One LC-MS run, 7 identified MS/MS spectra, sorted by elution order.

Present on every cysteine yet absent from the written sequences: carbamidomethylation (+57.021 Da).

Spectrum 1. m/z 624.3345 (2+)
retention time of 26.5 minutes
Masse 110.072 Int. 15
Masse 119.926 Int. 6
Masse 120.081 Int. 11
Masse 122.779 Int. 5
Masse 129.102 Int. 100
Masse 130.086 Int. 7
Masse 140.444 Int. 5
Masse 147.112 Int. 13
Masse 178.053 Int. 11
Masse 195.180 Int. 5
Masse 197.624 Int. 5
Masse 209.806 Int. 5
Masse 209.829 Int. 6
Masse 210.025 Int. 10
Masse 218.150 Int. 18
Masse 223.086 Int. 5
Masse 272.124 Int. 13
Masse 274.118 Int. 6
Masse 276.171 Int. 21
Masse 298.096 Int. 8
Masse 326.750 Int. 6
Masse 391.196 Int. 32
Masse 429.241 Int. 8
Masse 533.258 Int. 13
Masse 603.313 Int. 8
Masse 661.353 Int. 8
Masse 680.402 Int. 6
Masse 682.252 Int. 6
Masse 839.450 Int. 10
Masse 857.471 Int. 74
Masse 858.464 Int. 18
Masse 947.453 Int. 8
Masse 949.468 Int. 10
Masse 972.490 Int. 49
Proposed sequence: FKDPVKEGEAK 99%
Residues whose order the peaks leave open: F1-K2, P4-V5, E7-E9
Annotation:
ion	m/z
imm. F	120.08
y1-H2O	129.10
y1-NH3	130.09
y1	147.11
y2	218.15
b2	276.17
b3	391.20
y8²⁺	429.24
y5	533.26
y6	661.35
y8-H2O	839.45
y8	857.47
y9	972.49

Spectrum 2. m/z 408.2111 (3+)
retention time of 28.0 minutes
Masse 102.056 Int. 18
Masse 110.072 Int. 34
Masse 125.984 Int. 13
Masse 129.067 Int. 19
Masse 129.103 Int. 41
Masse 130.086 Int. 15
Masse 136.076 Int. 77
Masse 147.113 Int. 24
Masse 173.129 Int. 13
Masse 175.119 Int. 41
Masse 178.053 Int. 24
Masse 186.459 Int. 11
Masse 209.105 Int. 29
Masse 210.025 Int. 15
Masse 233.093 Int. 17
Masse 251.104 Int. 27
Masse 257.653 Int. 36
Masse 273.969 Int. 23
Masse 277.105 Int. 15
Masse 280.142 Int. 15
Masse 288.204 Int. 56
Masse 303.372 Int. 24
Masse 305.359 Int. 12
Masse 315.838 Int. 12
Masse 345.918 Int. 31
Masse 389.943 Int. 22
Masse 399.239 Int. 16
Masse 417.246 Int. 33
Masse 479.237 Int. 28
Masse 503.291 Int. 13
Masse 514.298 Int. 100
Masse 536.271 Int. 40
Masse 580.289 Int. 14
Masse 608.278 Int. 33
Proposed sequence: GAAHAAETPELR 99%
Residues whose order the peaks leave open: G1-A2, A3-A6
Annotation:
ion	m/z
imm. E	102.06
imm. H	110.07
b2	129.07
y1	175.12
int(AH)	209.11
y4²⁺	257.65
int(AAH)	280.14
y2	288.20
y3-H2O	399.24
y3	417.25
b6	479.24
y4	514.30
a7	580.29
b7	608.28

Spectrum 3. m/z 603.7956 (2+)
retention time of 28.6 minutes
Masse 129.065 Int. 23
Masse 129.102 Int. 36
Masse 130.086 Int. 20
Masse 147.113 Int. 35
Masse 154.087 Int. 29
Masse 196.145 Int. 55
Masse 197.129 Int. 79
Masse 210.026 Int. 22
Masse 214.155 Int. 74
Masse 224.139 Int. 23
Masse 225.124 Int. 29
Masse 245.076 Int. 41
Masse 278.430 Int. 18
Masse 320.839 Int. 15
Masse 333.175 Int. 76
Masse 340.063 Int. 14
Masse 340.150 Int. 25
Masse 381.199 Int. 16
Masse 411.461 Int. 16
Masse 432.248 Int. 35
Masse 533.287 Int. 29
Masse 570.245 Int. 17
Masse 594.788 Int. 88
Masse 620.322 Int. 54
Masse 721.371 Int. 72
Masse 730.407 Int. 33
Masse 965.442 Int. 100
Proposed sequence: QIDETSTVGEK 99%
Residues whose order the peaks leave open: Q1-I2, D3-E4, G9-E10
Annotation:
ion	m/z
y1-H2O	129.10
y1-NH3	130.09
y1	147.11
a2	214.16
b2-H2O	224.14
b2-NH3	225.12
int(DE)	245.08
y3	333.18
b3-NH3	340.15
y4	432.25
y5	533.29
b5-NH3	570.25
p-H2O²⁺	594.79
y6	620.32
y7	721.37
y9	965.44

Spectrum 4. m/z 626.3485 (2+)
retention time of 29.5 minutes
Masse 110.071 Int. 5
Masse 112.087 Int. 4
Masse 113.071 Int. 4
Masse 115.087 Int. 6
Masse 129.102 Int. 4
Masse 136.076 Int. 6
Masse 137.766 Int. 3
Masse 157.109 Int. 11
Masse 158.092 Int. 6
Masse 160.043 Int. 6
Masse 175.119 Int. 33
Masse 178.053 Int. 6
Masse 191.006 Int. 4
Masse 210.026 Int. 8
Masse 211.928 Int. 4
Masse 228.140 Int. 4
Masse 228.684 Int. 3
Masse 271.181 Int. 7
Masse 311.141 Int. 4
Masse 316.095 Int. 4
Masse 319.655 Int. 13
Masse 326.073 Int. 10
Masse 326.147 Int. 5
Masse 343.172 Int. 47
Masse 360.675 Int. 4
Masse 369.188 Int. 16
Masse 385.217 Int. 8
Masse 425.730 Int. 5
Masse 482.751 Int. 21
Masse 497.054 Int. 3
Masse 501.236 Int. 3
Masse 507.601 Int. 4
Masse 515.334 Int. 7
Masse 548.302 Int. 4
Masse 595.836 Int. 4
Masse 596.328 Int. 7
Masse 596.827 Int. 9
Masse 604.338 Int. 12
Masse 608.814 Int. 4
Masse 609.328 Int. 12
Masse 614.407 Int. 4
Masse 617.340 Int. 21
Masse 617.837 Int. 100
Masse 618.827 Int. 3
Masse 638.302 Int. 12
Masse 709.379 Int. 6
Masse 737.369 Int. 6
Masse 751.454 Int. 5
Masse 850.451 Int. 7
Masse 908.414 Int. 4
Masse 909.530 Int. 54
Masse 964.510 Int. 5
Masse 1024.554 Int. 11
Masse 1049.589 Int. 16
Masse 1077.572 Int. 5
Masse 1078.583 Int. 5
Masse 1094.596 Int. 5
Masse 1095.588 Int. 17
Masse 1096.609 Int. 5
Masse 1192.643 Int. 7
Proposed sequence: RADGTHVINLR 99%
Residues whose order the peaks leave open: G4-T5
Annotation:
ion	m/z
imm. H	110.07
imm. R-NH3	112.09
y1-H2O	157.11
y1-NH3	158.09
y1	175.12
y2-NH3	271.18
b6-NH3²⁺	311.14
b6²⁺	319.66
b3-NH3	326.15
b3	343.17
b7-NH3²⁺	360.68
b7²⁺	369.19
y3-NH3	385.22
b8²⁺	425.73
b9²⁺	482.75
b5	501.24
y4	515.33
y10²⁺	548.30
y5	614.41
p-H2O²⁺	617.34
p-NH3²⁺	617.84
b6	638.30
a7	709.38
b7	737.37
y6	751.45
b8	850.45
y8	909.53
b9	964.51
y9	1024.55
a10	1049.59
b10	1077.57
b10 M+1	1078.58
y10	1095.59

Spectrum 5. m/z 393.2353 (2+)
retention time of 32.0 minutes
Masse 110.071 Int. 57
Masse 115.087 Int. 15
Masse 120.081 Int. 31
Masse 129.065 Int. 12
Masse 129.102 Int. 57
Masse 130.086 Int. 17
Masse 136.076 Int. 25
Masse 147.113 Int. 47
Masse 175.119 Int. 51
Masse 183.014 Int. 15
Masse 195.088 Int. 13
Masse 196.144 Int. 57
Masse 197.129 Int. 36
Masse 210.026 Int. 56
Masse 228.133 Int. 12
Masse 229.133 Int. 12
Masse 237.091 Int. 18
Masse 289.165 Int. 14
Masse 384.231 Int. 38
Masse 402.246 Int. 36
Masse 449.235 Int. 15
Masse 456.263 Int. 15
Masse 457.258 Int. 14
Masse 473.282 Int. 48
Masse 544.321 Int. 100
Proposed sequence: QLAALNR 98%
Residues whose order the peaks leave open: Q1-L2
Annotation:
ion	m/z
y1	175.12
y2	289.17
b4	384.23
y3	402.25
y4-NH3	456.26
y4	473.28
y5	544.32

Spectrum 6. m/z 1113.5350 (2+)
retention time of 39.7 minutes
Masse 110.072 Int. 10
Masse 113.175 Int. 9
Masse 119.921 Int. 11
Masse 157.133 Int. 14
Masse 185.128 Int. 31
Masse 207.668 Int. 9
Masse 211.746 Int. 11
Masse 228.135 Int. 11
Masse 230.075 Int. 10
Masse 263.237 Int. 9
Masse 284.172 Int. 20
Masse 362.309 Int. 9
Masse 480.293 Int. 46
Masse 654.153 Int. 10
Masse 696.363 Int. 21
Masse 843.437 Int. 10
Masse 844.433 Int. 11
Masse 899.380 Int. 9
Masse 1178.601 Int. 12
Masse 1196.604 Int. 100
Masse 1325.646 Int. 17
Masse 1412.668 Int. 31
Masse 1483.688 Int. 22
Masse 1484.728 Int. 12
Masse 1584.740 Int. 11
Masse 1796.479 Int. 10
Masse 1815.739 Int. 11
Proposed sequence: LALNDDTASEPQQFSEPVHK 90%
Residues whose order the peaks leave open: L1-A2, L3-D6, T7-A8, P11-Q13, S15-E16, P17-V18, H19-K20
Annotation:
ion	m/z
imm. H	110.07
a2	157.13
b2	185.13
int(LN)	228.14
int(ND)	230.08
y2	284.17
y4	480.29
y6	696.36
y7	843.44
y7 M+1	844.43
y10-H2O	1178.60
y10	1196.60
y11	1325.65
y12	1412.67
y14	1584.74

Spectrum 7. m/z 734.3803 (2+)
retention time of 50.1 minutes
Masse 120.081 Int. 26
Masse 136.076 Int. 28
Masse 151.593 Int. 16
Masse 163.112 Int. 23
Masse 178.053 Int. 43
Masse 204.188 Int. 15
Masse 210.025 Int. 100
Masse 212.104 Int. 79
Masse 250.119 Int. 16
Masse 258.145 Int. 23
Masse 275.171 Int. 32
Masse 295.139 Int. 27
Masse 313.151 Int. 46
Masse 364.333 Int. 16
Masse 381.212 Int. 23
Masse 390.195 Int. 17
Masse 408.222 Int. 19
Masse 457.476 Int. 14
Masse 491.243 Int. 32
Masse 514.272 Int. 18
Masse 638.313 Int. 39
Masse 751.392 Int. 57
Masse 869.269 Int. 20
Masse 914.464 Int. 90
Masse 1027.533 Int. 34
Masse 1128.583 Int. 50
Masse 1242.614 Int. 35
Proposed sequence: GAPNTLYLFTDQK 99%
Residues whose order the peaks leave open: G1-P3, Q12-K13
Annotation:
ion	m/z
imm. F	120.08
imm. Y	136.08
y2-NH3	258.15
y2	275.17
y3	390.20
y4	491.24
y8²⁺	514.27
y5	638.31
y6	751.39
y7	914.46
y8	1027.53
y9	1128.58
y10	1242.61

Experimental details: Protein cleavage by trypsin. These are HCD spectra acquired on Q Exactive.